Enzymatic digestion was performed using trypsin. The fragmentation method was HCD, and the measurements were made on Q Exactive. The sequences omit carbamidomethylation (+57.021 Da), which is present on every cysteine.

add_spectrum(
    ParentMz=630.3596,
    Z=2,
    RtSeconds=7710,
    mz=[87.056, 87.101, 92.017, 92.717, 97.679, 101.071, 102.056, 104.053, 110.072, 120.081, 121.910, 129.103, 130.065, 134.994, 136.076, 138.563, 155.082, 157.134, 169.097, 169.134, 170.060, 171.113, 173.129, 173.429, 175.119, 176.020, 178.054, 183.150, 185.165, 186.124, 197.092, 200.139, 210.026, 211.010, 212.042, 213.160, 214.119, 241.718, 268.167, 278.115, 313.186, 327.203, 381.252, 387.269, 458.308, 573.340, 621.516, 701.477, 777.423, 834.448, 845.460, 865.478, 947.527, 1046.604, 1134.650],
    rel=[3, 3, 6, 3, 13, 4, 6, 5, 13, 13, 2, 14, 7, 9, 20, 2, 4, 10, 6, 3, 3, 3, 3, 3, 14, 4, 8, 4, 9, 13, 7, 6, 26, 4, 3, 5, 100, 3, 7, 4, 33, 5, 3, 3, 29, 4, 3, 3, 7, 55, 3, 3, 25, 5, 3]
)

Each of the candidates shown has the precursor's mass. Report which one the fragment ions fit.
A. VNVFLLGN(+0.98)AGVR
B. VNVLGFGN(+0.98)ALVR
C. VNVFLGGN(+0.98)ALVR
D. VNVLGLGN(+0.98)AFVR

Option: B; peptide: VNVLGFGN(+0.98)ALVR. Compare the matched b and y ions: 6 for A, 10 for B, 8 for C and 7 for D.

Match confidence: secure, 99%
Identified fragments: imm. N (87.056), imm. F (120.081), internal LG (171.113), y1 (175.119), internal VL-CO (185.165), a2 (186.124), b2-NH3 (197.092), internal VL (213.160), b2 (214.119), b3 (313.186), internal NVL (327.203), y3 (387.269), y4 (458.308), y5 (573.340), y7 (777.423), y8 (834.448), y9 (947.527), y10 (1046.604)